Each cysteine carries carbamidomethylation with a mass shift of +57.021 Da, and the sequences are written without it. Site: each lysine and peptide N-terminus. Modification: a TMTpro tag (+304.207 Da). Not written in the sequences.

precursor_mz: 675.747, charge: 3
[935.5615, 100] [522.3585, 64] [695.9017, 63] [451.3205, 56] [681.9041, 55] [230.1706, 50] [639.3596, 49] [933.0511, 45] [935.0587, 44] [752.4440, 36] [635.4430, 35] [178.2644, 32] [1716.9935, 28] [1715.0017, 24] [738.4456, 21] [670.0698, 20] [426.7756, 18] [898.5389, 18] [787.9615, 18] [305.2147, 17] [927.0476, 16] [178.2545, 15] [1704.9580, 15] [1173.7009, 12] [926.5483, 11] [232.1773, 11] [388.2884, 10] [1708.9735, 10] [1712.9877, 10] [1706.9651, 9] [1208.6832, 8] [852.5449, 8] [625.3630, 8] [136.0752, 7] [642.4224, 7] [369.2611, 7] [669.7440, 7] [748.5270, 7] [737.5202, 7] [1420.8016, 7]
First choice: KDAH(ox)SNLLAK
ID confidence: moderate
Measured neutral mass: 2024.219 Da
Peak assignments:
- 305.2147: intact tag
- 369.2611: b1(2+)
- 426.7756: b2(2+)
- 451.3205: y1
- 522.3585: y2
- 635.4430: y3
- 639.3596: b6(2+)
- 669.7440: precursor-H2O(3+)
- 670.0698: precursor-NH3(3+)
- 695.9017: b7(2+)
- 737.5202: b1
- 748.5270: y4
- 752.4440: b8(2+)
- 787.9615: b9(2+)
- 852.5449: b2
- 1173.7009: y8

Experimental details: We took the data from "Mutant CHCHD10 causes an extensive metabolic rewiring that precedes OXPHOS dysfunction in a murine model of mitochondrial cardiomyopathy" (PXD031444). The sample material stems from Mus musculus. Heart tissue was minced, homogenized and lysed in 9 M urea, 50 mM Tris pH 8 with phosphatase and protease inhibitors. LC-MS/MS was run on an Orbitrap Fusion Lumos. Sample details: material: heart. For digestion, trypsin was used. Instrument: Orbitrap Fusion Lumos; fragmentation: HCD.